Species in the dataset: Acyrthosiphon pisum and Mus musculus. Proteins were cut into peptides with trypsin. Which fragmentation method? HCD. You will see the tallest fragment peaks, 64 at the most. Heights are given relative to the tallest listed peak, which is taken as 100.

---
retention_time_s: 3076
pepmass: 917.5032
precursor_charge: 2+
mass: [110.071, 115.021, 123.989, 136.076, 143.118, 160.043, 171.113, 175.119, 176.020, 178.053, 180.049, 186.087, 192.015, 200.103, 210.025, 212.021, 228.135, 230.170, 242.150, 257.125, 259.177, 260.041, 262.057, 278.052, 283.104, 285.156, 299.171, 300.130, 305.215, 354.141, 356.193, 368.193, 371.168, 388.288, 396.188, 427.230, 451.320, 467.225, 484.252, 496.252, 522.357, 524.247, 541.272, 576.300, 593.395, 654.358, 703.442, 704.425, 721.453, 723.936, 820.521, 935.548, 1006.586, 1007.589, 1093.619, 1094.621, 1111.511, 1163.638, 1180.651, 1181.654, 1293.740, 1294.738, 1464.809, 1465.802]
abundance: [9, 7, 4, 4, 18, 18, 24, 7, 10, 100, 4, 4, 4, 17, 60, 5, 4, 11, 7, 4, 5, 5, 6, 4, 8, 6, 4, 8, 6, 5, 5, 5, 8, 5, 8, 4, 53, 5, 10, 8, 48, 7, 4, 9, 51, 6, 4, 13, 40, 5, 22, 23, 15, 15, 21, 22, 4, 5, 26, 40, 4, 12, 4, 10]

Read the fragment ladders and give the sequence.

With a charge of 2+, the precursor at m/z 917.5032 amounts to 1832.992 Da as a neutral molecule.

Start at 19.018 (water plus a proton) and follow the y series from the C-terminus:
y1 451.320: +432.302 = K(+304.21)
y2 522.357: +71.037 = A
y3 593.395: +71.038 = A
y4 721.453: +128.058 = Q
y5 820.521: +99.068 = V
y6 935.548: +115.027 = D
y7 1006.586: +71.038 = A
y8 1093.619: +87.033 = S
y9 1180.651: +87.032 = S
y10 1293.740: +113.089 = L/I
y12 1464.809: +171.069 = perhaps G + N (order unknown)
Last y -> MH+ (whole peptide): 369.19 = a gap that this step does not resolve

b series read N-terminus first; origin at a proton (1.007):
b2 171.113: +170.106 = perhaps A + V, or G + L/I (order unknown)
b3 242.150: +71.037 = A
b5 427.230: +185.080 = perhaps A + N, or G + Q (order unknown)
b6 541.272: +114.042 = N
b7 654.358: +113.086 = L/I

From b 242.150, y 1464.809 and the neutral mass: 128.05 = Q
From b 427.230, y 1464.809 and the neutral mass: 57.03 = G

Together the steps give <170.106>AQGNLSSADVQAAK[+304.2071], with each open stretch written as its mass. Read L as L or I.

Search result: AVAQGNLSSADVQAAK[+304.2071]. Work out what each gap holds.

AV accounts for the 170.106 gap (calc. 170.106).
Its calculated mass is 1832.992 Da, and the precursor gives 1832.992.

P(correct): 0.99
Assignments: 451.32 is y1; 522.36 is y2; 593.40 is y3; 721.45 is y4; 820.52 is y5; 935.55 is y6; 1006.59 is y7; 1093.62 is y8; 1180.65 is y9; 1293.74 is y10; 1464.81 is y12; 171.11 is b2; 242.15 is b3; 427.23 is b5; 541.27 is b6; 654.36 is b7; 703.44 is y4-H2O; 704.43 is y4-NH3; 524.25 is b6-NH3; 143.12 is a2; 186.09 is int QG; 200.10 is int AQ; 228.14 is int NL; 257.13 is int AQG; 285.16 is int GNL; 299.17 is int VAQ; 300.13 is int QGN; 356.19 is int VAQG; 371.17 is int AQGN; 305.22 is tag ion; 1007.59 is y7 M+1; 1094.62 is y8 M+1